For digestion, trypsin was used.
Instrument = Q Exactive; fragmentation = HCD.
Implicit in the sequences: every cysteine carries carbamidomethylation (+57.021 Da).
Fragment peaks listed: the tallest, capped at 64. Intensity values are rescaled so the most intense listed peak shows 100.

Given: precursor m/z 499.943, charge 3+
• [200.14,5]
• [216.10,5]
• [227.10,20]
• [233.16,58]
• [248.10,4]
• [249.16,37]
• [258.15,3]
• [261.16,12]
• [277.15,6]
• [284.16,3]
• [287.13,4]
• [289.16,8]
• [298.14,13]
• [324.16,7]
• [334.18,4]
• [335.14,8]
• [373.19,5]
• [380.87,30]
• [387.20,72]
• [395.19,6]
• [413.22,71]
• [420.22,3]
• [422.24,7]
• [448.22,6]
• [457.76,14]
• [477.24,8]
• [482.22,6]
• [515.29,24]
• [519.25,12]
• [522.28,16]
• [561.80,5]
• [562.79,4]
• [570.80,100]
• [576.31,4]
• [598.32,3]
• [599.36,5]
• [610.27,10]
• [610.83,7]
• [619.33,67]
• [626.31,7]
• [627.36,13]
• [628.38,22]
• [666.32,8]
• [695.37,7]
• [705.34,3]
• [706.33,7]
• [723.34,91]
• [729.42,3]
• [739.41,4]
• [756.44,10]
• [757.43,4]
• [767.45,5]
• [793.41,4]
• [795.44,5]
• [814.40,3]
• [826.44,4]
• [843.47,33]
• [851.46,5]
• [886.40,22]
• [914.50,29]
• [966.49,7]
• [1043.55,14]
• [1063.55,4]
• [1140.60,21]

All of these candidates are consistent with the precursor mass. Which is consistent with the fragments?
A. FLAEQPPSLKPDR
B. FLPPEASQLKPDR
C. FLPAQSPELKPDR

Candidate B, FLPPEASQLKPDR.

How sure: almost certain
Peaks accounted for: y10 2+ = 570.80, y3 = 387.20, y11 3+ = 413.22, y11 2+ = 619.33, a2 = 233.16, y7 = 843.47, y10 3+ = 380.87, y8 = 914.50, y4 = 515.29, y5 = 628.38, y10 = 1140.60, int. PE = 227.10, y9 2+ = 522.28, y8 2+ = 457.76, y9 = 1043.55, int. PEA = 298.14, b2 = 261.16, y6 = 756.44, b9-NH3 = 966.49, y7 2+ = 422.24, int. PPE = 324.16, int. PEASQL = 626.31, int. PPEA = 395.19, int. PPEAS = 482.22, y10-H2O 2+ = 561.80, int. SQ = 216.10, y6-NH3 = 739.41, int. ASQ = 287.13, y7-NH3 = 826.44, y4 2+ = 258.15